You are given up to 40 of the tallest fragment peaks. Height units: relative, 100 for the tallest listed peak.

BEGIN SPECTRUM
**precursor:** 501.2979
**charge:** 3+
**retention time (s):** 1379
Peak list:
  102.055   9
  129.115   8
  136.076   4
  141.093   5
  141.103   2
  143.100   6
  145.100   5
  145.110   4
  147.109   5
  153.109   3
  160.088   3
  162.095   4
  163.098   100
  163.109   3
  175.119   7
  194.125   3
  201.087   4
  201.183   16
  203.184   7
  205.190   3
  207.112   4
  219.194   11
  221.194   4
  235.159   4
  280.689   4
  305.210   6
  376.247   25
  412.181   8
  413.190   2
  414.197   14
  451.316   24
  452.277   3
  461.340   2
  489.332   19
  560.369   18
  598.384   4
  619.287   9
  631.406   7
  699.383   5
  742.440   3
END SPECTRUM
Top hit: (itraq8)-AIAAEGSFK(itraq8) - 0.99
Modifications: an iTRAQ 8-plex tag on the N-terminus and an iTRAQ 8-plex tag on K9
Chemical formula: C54[13C]14H112N16[15N]2O19
Precursor error: -2.8 ppm
Explained intensity: 31%
Cleavages seen: 7 of 8
Precursor neutral mass: 1500.872 Da
Assignments: imm(E) = 102.06 | tag ion = 305.21 | b1 = 376.25 | y1 = 451.32 | a2 = 461.34 | b2 = 489.33 | b3 = 560.37 | y2 = 598.38 | b4 = 631.41 | y4 = 742.44

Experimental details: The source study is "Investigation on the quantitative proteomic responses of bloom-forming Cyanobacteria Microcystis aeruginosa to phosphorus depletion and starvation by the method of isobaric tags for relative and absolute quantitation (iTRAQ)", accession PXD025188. Sample source (organism): Microcystis aeruginosa. Proteolysis: trypsin. Fragmentation was carried out by HCD, with Q Exactive HF as the instrument.